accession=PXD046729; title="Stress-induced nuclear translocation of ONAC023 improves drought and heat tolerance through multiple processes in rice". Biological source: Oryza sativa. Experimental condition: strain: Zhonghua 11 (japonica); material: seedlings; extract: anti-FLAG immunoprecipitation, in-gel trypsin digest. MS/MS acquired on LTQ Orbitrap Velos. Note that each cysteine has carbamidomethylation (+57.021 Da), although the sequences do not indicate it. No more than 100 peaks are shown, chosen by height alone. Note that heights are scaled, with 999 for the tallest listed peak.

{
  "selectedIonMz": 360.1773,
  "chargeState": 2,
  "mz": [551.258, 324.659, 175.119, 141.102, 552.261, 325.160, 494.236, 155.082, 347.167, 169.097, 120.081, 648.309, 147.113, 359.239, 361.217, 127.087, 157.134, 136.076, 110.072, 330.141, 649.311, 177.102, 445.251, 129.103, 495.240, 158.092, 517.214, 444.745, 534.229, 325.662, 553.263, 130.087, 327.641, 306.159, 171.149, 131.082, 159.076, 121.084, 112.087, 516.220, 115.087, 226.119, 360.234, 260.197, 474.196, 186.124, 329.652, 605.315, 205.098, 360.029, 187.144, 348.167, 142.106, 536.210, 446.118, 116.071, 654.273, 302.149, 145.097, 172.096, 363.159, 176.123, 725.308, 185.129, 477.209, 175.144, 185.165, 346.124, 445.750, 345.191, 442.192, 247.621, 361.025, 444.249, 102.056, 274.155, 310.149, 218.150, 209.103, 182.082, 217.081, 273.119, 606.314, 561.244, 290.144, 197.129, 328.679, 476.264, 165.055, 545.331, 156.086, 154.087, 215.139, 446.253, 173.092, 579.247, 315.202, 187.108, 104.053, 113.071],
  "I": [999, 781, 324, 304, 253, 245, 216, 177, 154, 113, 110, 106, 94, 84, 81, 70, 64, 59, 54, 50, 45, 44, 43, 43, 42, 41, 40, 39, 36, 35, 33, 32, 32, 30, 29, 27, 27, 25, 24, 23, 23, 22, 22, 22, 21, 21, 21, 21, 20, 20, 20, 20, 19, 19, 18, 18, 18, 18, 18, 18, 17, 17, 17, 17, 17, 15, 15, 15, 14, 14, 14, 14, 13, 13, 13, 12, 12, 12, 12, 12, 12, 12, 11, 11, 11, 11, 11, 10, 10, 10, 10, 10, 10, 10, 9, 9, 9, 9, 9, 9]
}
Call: PAGM[Oxidation]TAR (75%); or APGM[Oxidation]TAR (20%)
The peaks leave doubt about the order of one residue pair.
Neutral mass: 718.340 Da
Annotation under the best match: y1+ (175.119); y4+ (494.236); y4++ (247.621); y5+ (551.258); b2+ (169.097); b3+ (226.119); b5+ (474.196); y1-NH3+ (158.092); y4-NH3+ (477.209); y5-NH3+ (534.229); a2+ (141.102); internal TA-CO (145.097); internal TA-H2O (155.082); internal TA (173.092); immonium M (104.053); immonium R-NH3 (112.087); a2+ isotope (142.106); internal TA-H2O isotope (156.086); y1+ isotope (176.123); y4+ isotope (495.240); y5+ isotope (552.261); y5+ 2nd isotope (553.263)